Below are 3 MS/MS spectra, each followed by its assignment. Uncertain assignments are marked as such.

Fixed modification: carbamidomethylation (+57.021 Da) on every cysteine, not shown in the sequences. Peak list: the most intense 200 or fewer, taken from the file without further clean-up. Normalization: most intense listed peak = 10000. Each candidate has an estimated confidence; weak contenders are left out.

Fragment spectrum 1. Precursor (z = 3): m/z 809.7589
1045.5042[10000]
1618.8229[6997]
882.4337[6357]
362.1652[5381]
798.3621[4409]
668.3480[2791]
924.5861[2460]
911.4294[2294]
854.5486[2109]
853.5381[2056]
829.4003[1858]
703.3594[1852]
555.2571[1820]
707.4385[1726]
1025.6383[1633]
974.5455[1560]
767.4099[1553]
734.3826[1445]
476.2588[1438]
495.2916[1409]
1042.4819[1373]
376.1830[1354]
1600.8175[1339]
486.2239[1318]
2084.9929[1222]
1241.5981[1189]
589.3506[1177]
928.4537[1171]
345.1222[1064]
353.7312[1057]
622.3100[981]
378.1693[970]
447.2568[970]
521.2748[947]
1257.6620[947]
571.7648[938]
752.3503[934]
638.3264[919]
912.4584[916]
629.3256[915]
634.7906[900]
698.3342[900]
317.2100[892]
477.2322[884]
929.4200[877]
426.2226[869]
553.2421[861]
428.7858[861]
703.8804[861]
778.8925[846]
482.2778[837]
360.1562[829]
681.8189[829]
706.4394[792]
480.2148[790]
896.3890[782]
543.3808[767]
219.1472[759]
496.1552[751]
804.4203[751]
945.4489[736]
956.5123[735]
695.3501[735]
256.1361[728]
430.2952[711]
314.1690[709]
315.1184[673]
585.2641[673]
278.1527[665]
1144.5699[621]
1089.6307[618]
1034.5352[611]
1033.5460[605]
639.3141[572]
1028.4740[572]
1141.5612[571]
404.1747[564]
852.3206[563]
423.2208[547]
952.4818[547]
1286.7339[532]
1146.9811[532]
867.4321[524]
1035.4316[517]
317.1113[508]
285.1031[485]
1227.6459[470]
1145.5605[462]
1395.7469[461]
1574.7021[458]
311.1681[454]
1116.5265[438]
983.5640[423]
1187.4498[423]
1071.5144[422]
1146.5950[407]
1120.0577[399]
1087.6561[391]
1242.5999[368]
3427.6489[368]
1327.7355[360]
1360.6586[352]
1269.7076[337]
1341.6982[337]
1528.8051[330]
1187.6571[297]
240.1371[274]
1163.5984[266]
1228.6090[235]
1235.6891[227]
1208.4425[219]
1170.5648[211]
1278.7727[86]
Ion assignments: 430.2952 -> y4; 543.3808 -> y5; 752.3503 -> b13(2+); 798.3621 -> b7; 853.5381 -> y8; 854.5486 -> y8 M+1; 911.4294 -> b8; 924.5861 -> y9; 1025.6383 -> y10; 1042.4819 -> b9; 1141.5612 -> b10; 1269.7076 -> y12-NH3; 1286.7339 -> y12; 1574.7021 -> b14
Best hit: [Acetyl]-ASEKPQDLMVTCTAPVNIAVIK
Estimated confidence: 90%
Competing matches: none
Intensity explained: 17% | Backbone bonds with an ion: 9 of 21

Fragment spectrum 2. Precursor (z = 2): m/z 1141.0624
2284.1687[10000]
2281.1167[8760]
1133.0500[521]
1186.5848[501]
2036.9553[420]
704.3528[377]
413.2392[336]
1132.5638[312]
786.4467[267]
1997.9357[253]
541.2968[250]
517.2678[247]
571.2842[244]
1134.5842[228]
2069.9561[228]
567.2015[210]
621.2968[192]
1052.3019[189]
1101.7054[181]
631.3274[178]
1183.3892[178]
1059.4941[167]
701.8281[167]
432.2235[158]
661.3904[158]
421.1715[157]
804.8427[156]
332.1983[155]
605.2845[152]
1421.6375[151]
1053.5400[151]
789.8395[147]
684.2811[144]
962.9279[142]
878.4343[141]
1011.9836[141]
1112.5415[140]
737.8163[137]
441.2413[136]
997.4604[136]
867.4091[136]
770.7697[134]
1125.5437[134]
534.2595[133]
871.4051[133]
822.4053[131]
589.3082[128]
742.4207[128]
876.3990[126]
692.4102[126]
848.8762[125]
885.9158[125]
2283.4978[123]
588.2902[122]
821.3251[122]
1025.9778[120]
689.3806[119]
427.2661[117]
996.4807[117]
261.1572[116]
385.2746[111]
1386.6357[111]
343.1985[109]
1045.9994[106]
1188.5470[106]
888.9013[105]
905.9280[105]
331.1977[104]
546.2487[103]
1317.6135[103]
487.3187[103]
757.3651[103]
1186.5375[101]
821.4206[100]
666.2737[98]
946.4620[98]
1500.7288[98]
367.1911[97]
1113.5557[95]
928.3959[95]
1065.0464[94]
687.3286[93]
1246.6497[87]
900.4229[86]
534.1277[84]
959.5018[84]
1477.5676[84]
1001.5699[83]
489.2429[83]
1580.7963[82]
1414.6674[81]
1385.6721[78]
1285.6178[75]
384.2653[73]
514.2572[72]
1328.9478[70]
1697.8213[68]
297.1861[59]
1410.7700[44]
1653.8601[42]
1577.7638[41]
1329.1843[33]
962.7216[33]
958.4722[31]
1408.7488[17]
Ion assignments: 261.1572 -> y2; 487.3187 -> y4; 541.2968 -> b5; 661.3904 -> y6; 687.3286 -> b6-NH3; 704.3528 -> b6; 821.4206 -> y7; 867.4091 -> b7; 888.9013 -> b15-H2O(2+); 958.4722 -> y8; 996.4807 -> b8; 1025.9778 -> y17-H2O(2+); 1059.4941 -> b18-NH3(2+); 1132.5638 -> prec-NH3(2+); 1186.5848 -> y10; 1577.7638 -> y13; 1997.9357 -> y16; 2281.1167 -> prec
Best hit: LVAQEYYEVLDHCSSILNK
Estimated confidence: 90%
Competing matches: none
Intensity explained: 35% | Backbone bonds with an ion: 11 of 18

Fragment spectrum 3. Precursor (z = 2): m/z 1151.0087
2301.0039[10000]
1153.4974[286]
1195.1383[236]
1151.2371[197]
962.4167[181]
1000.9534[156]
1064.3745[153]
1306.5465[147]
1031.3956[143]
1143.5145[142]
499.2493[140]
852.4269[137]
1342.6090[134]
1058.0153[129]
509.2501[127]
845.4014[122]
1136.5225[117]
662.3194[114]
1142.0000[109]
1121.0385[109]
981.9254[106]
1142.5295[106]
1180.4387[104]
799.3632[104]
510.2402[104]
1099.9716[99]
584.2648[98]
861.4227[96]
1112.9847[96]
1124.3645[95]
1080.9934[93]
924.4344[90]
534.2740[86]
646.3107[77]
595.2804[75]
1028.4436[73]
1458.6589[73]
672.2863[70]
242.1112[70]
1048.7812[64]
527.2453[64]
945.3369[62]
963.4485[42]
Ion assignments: 242.1112 -> b3; 499.2493 -> a6; 527.2453 -> b6; 584.2648 -> b7; 662.3194 -> y5; 799.3632 -> y6; 962.4167 -> y7; 1142.0000 -> prec-H2O(2+); 2301.0039 -> prec
Best hit: GSPVDAGSPEVPMDYHEDDKR
Estimated confidence: 60%
Competing matches: other [40%]

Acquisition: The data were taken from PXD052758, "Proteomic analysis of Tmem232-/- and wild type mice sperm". The sample was taken from Mus musculus. Protease used: trypsin. Tandem mass spectra were obtained on timsTOF Pro. The peak lists were processed by MaxQuant, which moves fragments of known charge to their 1+ m/z.